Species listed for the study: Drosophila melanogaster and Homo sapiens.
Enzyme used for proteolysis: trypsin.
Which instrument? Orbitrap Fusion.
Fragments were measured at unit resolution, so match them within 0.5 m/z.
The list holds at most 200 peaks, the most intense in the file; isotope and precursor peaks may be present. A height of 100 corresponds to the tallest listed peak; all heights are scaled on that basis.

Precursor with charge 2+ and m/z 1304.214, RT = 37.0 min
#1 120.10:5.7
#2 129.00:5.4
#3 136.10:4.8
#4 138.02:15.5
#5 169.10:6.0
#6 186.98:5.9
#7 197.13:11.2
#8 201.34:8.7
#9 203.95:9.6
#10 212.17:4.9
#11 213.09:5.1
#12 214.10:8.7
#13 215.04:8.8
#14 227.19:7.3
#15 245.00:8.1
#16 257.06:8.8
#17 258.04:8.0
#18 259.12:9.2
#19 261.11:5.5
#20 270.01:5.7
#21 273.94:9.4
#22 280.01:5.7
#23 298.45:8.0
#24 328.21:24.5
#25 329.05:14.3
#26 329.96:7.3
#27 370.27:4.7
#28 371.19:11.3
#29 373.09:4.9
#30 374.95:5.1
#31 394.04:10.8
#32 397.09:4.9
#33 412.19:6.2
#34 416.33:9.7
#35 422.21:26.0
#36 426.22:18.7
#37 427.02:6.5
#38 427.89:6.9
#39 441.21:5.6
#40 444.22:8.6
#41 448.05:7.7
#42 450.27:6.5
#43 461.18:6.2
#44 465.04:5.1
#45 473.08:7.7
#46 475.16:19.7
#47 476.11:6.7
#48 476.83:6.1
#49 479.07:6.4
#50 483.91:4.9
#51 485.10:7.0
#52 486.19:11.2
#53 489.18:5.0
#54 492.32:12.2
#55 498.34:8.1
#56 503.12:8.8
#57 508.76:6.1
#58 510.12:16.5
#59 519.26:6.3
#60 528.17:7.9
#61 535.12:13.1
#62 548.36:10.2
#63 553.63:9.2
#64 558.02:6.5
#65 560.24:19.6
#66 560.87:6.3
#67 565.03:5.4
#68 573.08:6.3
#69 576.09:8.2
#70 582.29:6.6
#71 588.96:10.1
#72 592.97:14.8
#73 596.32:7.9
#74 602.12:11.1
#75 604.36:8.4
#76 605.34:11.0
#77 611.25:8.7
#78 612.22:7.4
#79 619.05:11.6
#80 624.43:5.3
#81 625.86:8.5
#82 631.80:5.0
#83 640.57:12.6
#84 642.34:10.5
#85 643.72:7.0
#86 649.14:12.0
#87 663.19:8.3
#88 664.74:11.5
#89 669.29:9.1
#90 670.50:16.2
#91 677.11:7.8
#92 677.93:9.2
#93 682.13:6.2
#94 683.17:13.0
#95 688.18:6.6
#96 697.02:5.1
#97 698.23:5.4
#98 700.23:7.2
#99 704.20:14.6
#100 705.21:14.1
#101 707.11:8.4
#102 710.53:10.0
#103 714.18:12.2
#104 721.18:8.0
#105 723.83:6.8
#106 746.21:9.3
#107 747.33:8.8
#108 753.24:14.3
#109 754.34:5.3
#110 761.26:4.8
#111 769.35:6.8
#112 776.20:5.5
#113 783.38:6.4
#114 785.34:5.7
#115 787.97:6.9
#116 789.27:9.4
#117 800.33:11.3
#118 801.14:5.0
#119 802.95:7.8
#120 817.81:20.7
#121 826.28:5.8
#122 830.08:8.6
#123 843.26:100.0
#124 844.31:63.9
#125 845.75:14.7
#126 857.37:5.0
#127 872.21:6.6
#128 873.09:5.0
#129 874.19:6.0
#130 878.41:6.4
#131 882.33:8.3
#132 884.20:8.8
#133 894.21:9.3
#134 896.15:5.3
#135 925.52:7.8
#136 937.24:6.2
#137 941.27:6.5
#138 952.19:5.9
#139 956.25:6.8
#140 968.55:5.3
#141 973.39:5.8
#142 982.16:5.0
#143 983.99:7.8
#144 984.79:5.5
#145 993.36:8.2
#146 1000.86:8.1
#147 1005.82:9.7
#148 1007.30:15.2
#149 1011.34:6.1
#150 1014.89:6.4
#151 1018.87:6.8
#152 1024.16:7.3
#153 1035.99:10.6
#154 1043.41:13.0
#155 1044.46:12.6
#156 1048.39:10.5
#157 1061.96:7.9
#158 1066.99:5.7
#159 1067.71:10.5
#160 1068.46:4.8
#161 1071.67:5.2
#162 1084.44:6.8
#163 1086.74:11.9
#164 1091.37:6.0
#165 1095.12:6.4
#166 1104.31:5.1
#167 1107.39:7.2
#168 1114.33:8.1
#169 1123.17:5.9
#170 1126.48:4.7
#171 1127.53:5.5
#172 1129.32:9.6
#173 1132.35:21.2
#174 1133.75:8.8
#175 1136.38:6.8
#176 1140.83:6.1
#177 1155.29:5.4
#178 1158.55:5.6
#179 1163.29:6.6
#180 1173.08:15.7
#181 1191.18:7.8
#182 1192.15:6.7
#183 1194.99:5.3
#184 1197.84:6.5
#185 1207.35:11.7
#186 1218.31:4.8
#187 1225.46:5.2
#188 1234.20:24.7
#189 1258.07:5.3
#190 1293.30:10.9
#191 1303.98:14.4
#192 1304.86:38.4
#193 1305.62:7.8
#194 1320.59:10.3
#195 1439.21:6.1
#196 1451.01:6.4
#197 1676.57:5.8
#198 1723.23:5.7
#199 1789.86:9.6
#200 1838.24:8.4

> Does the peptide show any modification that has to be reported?
No reportable modification.

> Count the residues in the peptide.
Residues: 23.

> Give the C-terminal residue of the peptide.
K, that is, lysine.

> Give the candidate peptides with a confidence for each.
1. TIIVTIVHDMQVVDSLPPNLFQK (very strong)

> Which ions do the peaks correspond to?
ion	m/z
y7	843.26
y7 13C	844.31
y3	422.21
b3	328.21
b5-H2O	510.12
y4	535.12
y9	1043.41
y5	649.14
b2-H2O	197.13
y6	746.21
y2-H2O	257.06
b2	215.04
b5	528.17
a2	186.98
y10	1158.55
y1-H2O	129.00

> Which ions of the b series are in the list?
b2, b3 and b5.

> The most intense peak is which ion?
m/z 843.26 = y7; the last 7 residues (PPNLFQK), charge 1+.

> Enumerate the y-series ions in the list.
y3, y4, y5, y6, y7, y9 and y10.